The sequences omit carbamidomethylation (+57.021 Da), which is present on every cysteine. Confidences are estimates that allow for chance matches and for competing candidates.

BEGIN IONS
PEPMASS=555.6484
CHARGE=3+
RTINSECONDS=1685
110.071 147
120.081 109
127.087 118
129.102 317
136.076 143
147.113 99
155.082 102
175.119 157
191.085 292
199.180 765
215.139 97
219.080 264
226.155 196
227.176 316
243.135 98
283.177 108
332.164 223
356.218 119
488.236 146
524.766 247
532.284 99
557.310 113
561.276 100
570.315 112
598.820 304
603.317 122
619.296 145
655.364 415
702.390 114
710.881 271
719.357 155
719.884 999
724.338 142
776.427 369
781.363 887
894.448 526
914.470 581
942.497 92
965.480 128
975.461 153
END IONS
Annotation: y1 at 175.12 | y4 at 532.28 | y5 at 603.32 | y6 at 702.39 | y8 at 914.47 | y10(2+) at 570.32 | y11(2+) at 598.82 | y12(2+) at 655.36 | y13(2+) at 719.88 | y14(2+) at 776.43 | b2 at 227.18 | b3 at 356.22 | y13-H2O(2+) at 710.88 | a2 at 199.18 | internal GP-CO at 127.09 | internal GP at 155.08 | internal LE-CO at 215.14 | internal PK at 226.16 | internal LE at 243.14 | internal GPK at 283.18
Best match: LLELGPKPDVAQQTR, near certain
Modifications: none
Precursor mass error: -1.4 ppm
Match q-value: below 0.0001
Measured neutral mass: 1663.923 Da

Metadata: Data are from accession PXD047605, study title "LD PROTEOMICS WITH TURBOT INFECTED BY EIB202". Material from Scophthalmus maximus was analysed. Sample conditions: material: liver lipid droplets; time: 48 hours post-injection; treatment: PBS injection (control). Enzyme used for proteolysis: trypsin. Instrument: Q Exactive HF; fragmentation: HCD.